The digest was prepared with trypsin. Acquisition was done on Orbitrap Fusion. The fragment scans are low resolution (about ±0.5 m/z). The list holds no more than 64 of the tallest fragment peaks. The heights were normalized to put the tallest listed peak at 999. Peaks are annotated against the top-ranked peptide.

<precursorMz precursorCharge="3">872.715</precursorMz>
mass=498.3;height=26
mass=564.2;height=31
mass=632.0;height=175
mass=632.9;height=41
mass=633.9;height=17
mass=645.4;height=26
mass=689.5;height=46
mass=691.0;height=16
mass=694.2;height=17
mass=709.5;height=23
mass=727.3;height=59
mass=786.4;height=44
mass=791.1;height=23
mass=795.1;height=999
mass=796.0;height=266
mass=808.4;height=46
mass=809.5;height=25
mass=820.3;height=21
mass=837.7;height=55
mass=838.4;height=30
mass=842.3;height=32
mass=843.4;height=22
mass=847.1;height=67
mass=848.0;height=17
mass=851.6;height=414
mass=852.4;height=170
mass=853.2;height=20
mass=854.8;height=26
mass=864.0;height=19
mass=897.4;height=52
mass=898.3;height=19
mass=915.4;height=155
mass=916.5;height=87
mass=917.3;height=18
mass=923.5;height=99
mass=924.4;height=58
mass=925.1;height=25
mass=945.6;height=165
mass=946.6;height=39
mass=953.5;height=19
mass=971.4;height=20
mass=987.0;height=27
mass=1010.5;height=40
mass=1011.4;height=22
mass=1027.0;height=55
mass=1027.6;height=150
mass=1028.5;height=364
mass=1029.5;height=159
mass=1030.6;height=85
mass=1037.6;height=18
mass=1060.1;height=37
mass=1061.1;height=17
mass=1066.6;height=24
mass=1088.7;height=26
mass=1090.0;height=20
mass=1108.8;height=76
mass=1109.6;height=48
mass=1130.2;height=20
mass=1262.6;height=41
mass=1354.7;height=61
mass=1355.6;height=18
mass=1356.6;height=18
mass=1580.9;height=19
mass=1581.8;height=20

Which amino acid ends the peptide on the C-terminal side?
The residue is lysine (K).

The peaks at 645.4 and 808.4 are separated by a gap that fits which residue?
The observed gap, 163.0, agrees with the residue mass of tyrosine (Y), 163.1.

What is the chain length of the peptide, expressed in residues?
Residues: 22.

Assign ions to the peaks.
- y4, 498.3
- y5, 645.4
- y6, 808.4
- y7, 923.5
- y10, 1262.6
- y10 2+, 632.0
- y11 2+, 689.5
- y13 2+, 795.1
- y14 2+, 851.6
- y16 2+, 945.6
- y17 2+, 1027.0
- y18 2+, 1108.8
- b5, 564.2
- b6, 727.3
- b8, 915.4
- b9, 1028.5
- b12, 1354.7
- b14 2+, 791.1
- b18 2+, 1060.1
- b19 2+, 1088.7
- b8-H2O, 897.4
- b9-H2O, 1010.5
- y6 isotope, 809.5
- b8-H2O isotope, 898.3
- b8 isotope, 916.5
- y7 isotope, 924.4
- b9-H2O isotope, 1011.4
- b9 isotope, 1029.5
- b12 isotope, 1355.6

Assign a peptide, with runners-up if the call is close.
EDGVYYGMLPNDPEIDYFGYMK (secure, 99%)

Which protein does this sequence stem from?
Phosphoenolpyruvate carboxykinase (PTZ04_14335, A0ABT5UR66), residues 314 to 335; the same sequence is also encoded elsewhere (other genes: 2).

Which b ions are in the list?
b5, b6, b8, b9, b12, b14, b18 and b19.

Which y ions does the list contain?
y4, y5, y6, y7, y10, y11, y13, y14, y16, y17 and y18.

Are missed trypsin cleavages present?
Missed cleavages: none.